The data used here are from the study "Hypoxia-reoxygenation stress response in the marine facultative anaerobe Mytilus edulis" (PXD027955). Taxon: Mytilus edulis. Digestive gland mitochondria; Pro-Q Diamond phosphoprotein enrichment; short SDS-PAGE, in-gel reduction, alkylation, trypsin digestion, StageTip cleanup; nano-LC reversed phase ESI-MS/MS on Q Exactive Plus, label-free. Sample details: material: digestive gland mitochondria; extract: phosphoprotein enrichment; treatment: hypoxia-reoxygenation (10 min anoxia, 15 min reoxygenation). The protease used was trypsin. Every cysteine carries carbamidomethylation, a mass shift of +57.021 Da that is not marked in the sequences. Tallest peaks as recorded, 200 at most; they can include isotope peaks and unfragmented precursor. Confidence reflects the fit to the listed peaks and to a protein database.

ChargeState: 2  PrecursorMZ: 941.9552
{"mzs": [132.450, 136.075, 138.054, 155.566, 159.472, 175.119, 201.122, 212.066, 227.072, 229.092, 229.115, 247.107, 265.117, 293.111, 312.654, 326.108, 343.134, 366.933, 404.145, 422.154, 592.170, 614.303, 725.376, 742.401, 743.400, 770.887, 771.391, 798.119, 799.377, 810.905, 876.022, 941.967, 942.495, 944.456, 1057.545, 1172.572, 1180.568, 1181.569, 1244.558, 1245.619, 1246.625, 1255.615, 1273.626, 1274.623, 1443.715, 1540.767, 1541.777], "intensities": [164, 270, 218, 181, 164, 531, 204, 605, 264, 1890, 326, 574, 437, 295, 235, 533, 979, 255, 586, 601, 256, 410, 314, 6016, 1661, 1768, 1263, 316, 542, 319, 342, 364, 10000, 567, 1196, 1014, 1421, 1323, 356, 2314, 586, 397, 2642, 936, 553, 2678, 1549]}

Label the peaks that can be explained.
* 742.401 = y6+
* 944.456 = y8+
* 1057.545 = y9+
* 1172.572 = y10+
* 1273.626 = y11+
* 1443.715 = y13+
* 1540.767 = y14+
* 770.887 = y14++
* 229.092 = b2+
* 343.134 = b3+
* 725.376 = y6-NH3+
* 1255.615 = y11-H2O+
* 212.066 = b2-NH3+
* 326.108 = b3-NH3+
* 201.122 = internal-LS
* 229.115 = internal-DL
* 743.400 = y6+ 13C
* 771.391 = y14++ 13C
* 1274.623 = y11+ 13C
* 1541.777 = y14+ 13C

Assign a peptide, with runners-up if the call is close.
NNNPGITDLSDPNRPMK (prob. 0.99)

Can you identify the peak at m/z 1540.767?
m/z 1540.767 is y14+: the last 14 residues (PGITDLSDPNRPMK), charge 1+.